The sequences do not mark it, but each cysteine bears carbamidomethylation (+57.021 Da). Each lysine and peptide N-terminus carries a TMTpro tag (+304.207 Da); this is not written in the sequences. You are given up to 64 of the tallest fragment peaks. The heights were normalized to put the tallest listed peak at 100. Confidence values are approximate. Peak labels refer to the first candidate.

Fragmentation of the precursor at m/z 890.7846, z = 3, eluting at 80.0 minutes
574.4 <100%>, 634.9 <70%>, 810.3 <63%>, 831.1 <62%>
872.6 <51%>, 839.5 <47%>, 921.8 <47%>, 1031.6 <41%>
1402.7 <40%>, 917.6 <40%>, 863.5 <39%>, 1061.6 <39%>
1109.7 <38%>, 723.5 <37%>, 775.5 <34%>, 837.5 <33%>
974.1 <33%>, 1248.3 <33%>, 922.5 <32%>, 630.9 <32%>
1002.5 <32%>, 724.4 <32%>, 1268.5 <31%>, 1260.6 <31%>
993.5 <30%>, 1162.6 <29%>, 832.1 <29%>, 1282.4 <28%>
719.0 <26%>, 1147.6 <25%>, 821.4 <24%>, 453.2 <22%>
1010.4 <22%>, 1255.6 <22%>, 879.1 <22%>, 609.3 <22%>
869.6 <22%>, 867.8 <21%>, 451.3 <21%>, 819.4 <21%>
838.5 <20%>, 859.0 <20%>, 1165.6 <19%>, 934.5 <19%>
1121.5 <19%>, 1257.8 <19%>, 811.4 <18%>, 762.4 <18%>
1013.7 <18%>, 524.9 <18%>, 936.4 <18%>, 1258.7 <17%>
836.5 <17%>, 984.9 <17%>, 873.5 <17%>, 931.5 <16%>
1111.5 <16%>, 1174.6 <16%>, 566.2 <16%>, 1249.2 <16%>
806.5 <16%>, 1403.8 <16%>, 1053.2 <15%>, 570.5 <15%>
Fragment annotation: 453.2 -> y_3 +MM[Oxidation]R; 566.2 -> y_4 +L; 810.3 -> y_6 +DE; 1010.4 -> y_8 +TV; 1111.5 -> y_9 +T; 1282.4 -> y_11 +GN; 762.4 -> y_13++ +IQ; 821.4 -> b_5; 934.5 -> b_6 +L; 1147.6 -> b_8 +NV; 1260.6 -> b_9 +I; 723.5 -> b_11++ +QG; 831.1 -> b_13++ +NT; 1053.2 -> b_17++; 1109.7 -> b_18++ +L; 872.6 -> b_14-H2O++; 451.3 -> a_2; 811.4 -> y_6 isotope
Likeliest peptide: SSNEVLNVIQGNTTVDELMM[Oxidation]R
Confidence in the match: 60%
Lower-ranked matches: SSNEVLNVIQGNTTVDELM[Oxidation]MR, 40%
Same sequence; the site is what is uncertain.
Protein: FAS-associated factor 1 (FAF1, Q9UNN5)
Species: Homo sapiens
Observed mass: 2669.332 Da

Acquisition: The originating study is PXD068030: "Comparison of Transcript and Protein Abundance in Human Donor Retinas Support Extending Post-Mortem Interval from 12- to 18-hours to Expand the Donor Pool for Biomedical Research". The sample originates from Homo sapiens. The sample was digested using trypsin. MS instrument: Orbitrap Eclipse | fragmentation: CID. Fragment tolerance: 0.5 m/z.